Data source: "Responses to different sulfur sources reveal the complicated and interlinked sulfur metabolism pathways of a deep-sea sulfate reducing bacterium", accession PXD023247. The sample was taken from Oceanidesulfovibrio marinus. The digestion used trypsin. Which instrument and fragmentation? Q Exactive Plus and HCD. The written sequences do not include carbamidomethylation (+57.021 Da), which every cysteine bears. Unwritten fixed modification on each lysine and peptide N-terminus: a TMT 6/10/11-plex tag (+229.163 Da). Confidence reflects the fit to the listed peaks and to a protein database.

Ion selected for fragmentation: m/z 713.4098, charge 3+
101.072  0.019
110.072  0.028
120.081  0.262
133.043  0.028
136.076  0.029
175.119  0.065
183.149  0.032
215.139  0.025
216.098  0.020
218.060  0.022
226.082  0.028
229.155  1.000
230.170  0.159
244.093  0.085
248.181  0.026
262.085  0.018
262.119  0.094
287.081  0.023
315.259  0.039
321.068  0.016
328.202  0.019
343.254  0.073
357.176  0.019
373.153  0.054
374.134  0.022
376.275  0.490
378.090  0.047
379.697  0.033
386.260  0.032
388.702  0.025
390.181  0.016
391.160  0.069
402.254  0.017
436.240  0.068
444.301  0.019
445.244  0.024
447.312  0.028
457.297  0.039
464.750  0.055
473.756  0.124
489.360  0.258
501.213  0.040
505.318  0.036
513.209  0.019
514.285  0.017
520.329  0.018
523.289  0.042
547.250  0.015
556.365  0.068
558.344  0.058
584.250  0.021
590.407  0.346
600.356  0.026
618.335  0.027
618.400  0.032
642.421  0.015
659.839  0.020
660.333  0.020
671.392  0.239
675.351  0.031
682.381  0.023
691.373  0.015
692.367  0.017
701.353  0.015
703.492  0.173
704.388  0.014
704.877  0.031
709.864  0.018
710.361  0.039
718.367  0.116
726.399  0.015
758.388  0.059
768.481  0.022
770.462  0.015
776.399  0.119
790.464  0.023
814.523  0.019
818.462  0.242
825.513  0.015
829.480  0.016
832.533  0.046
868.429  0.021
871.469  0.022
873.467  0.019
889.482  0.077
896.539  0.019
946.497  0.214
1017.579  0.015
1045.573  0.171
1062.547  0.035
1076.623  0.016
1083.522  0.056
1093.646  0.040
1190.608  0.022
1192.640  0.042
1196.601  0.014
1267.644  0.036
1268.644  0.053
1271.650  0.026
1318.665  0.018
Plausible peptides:
* TASEGTLGVFNELTLK, probability 99%
Calculated mass: 2137.2036 Da
Explained intensity: 42%
Cleavages seen: 13 of 15
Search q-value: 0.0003
Protein: FAD-binding protein (DQK91_10490, A0A6P1ZFW2)
Location: 197-212
Precursor neutral mass: 2137.208 Da
Termini: one end was not made by the enzyme
Ions assigned:
ion	m/z
y(1)	376.275
y(3)	590.407
imm F	120.081
y(2)	489.360
b(8)	946.497
y(4)	703.492
b(9)	1045.573
tag ion	230.170
b(6)	776.399
b(7)	889.482
internal FNE	391.160
b(6)-H2O	758.388
internal FNE-H2O	373.153
y(5)	832.533
b(10)	1192.640
y(7)	1093.646
b(5)	675.351
b(4)	618.335
b(7)-H2O	871.469
y(5)-H2O	814.523
internal NEL	357.176
b(2)	402.254
y(7)-NH3	1076.623
a(9)	1017.579